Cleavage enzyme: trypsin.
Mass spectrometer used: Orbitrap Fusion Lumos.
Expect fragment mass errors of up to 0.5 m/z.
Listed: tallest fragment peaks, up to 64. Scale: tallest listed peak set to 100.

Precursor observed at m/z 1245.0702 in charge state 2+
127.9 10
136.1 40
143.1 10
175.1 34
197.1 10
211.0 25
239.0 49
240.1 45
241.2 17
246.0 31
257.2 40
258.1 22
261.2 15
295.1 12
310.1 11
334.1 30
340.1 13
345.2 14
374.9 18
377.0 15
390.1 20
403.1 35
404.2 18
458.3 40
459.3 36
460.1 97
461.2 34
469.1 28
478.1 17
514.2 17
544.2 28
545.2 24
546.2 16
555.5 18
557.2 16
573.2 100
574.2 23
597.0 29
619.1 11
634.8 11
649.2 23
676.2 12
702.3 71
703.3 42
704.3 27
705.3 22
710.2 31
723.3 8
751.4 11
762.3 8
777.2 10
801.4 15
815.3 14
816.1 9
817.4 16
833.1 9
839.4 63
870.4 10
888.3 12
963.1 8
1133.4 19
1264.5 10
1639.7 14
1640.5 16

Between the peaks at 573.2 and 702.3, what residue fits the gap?
The gap comes to 129.1. The residue that fits is glutamate (E), residue mass 129.0.

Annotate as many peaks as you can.
136.1: Y immonium
175.1: y1
239.0: b2-18
246.0: y2
257.2: b2
345.2: y3
403.1: b3-17
458.3: y4
460.1: b4-17
461.2: b4-17+i
573.2: y5
574.2: y5+i
702.3: y6
703.3: y6+i
817.4: y7
870.4: y8-18
888.3: y8
1133.4: y11
1264.5: y12
1639.7: y15
1640.5: y15+i

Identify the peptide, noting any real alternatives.
QQYGLMEVEFMSGTADEDLVAR
Posterior probability: 99%
Next best: none found

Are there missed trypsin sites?
Missed sites: 0.

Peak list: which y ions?
y1, y2, y3, y4, y5, y6, y7, y8, y11, y12 and y15.